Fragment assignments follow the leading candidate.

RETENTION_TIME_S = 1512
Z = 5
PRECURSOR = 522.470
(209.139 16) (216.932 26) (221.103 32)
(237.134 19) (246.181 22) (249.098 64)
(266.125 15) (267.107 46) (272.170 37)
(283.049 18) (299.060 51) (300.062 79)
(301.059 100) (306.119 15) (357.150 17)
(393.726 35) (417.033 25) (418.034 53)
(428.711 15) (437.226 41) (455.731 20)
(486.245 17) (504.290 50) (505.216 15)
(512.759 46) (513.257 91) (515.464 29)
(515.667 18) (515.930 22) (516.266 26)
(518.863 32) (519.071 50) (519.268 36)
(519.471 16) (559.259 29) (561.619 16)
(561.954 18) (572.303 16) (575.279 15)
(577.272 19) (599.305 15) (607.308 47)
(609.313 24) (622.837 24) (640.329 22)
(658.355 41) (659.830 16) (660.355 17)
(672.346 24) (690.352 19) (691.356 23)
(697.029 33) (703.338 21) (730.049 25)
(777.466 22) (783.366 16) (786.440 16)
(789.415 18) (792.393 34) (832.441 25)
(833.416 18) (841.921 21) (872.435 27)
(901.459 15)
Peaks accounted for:
ion	m/z
y5	658.355
y6 +K	786.440
y6(2+)	393.726
y7 +D	901.459
y10(2+) +NTT	609.313
y11(2+) +T	659.830
y14(2+) +GAH	792.393
y15(2+) +V	841.921
y15(3+)	561.619
y16(3+) +H	607.308
y17(3+) +V	640.329
y19(3+) +GL	697.029
y20(3+) +V	730.049
b2 +EH	267.107
b6	577.272
b7 +L	690.352
b8 +V	789.415
y15-NH3(2+)	833.416
b2-H2O	249.098
b3-H2O	306.119
b6-H2O	559.259
b7-H2O	672.346
parent-H2O(5+)	518.863
parent-NH3(5+)	519.071
int GAH	266.125
parent-NH3(5+) iso1	519.268
parent-NH3(5+) iso2	519.471
y15(3+) iso1	561.954
Best hit: EHGPVGLVHVGAHTNTTDKPREEK (0.99)
Mods: none | Chemical formula: C111H178N36O37 | Matched intensity: 41% | Bonds covered: 13 of 23 | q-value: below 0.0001 | Protein: Guanidino acid hydrolase, mitochondrial (Agmat, A2AS89) | Species: Mus musculus | Measured neutral mass: 2607.314 Da

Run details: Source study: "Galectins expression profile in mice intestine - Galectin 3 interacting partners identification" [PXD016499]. The biological source of the sample is Mus musculus. Sample conditions: strain: C57BL/6; material: jejunum enterocytes. Digestion enzyme: trypsin. Precursors were fragmented using HCD.